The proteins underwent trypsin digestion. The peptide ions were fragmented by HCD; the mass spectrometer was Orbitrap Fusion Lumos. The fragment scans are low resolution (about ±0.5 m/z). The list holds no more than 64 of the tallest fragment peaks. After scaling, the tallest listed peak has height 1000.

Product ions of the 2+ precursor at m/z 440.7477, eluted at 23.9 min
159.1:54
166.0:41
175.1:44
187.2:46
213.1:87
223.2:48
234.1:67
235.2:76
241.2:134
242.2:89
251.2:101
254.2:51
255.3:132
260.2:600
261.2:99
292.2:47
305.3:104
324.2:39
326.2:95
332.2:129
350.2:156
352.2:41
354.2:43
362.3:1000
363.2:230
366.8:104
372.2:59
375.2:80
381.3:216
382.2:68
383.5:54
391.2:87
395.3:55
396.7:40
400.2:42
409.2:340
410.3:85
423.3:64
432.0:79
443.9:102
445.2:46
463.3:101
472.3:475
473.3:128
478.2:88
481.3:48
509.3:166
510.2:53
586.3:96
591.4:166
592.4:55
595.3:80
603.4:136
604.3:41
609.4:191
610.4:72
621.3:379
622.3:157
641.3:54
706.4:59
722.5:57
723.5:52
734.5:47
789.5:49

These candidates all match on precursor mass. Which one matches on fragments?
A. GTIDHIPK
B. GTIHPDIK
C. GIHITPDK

Candidate B, GTIHPDIK. b and y ions matched: 5 for A, 10 for B and 2 for C.

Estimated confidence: confident, 99%
Fragment assignments: 260.2 y2, 472.3 y4, 621.3 b6, 409.2 b4, 381.3 a4, 609.4 y5, 622.3 b6 M+1, 603.4 b6-H2O, 473.3 y4 M+1, 305.3 y5++, 391.2 b4-H2O, 410.3 b4 M+1, 375.2 y3, 610.4 y5 M+1, 706.4 a7, 722.5 y6, 159.1 b2, 254.2 b3-H2O, 734.5 b7, 604.3 b6-H2O M+1